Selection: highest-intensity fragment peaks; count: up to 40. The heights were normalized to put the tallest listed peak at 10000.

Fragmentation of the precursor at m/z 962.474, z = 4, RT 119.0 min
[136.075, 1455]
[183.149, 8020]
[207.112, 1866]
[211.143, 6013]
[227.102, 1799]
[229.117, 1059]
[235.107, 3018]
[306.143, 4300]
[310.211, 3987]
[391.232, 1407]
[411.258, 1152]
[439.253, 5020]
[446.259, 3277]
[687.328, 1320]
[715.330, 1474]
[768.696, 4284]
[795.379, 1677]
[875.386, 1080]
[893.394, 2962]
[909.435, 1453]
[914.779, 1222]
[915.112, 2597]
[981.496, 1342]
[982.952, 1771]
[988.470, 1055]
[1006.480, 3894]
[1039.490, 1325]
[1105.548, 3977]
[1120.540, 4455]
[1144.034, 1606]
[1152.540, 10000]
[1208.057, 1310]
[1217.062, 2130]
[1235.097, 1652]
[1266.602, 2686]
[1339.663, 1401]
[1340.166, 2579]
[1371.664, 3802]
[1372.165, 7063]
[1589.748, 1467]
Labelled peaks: 446.26 (y4) | 981.50 (y8) | 1589.75 (y14) | 795.38 (y14++) | 909.44 (y16++ +LD) | 982.95 (y17++ +M[Oxidation]) | 1039.49 (y18++ +I) | 1152.54 (y20++ +PE) | 768.70 (y20+++) | 1217.06 (y21++ +E) | 1266.60 (y22++ +V) | 1371.66 (y24++ +PI) | 914.78 (y24+++) | 235.11 (b2 +YA) | 306.14 (b3 +A) | 893.39 (b9) | 1006.48 (b10 +L) | 1105.55 (b11 +V) | 1120.54 (y20-CH4SO++) | 1144.03 (y20-NH3++) | 1208.06 (y21-H2O++) | 1339.66 (y24-CH4SO++) | 875.39 (b9-H2O) | 988.47 (b10-H2O) | 207.11 (a2) | 183.15 (int(PI-CO)) | 211.14 (int(PI)) | 227.10 (int(EP)) | 229.12 (int(VE)) | 310.21 (int(LVP)) | 439.25 (int(PIVE)) | 715.33 (int(PEIM[Oxidation]LD)) | 136.08 (Y immonium) | 915.11 (y24+++ 13C) | 1340.17 (y24-CH4SO++ 13C) | 1372.17 (y24++ 13C)
Leading candidate: YAAISQDSGLVPIVEPEIM[Oxidation]LDGEHGIDRTYDVAEK (prob. 90%)
PTMs: oxidation on M19; Elemental formula: C168H264N42O59S; Calculated monoisotopic mass: 3845.8670 Da; Measured neutral mass: 3845.867 Da; Residues whose order the peaks leave open: Y1-A2, I4-G9, P12-I13, P16-E17, L20-D21, G22-D27, R28-D31, V32-K35

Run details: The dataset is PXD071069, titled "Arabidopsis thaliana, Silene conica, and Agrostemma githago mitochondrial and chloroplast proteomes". Conditions of this sample: organism: Arabidopsis thaliana; strain: Col-0; material: purified chloroplasts from rosette leaves; time: about 9 weeks after sowing; medium: potting mix, short day (10 h light); extract: PreOmics iST lysis, S-trap tryptic digest. The digesting enzyme was trypsin. The measurements used Q Exactive HF as the mass spectrometer and HCD for fragmentation.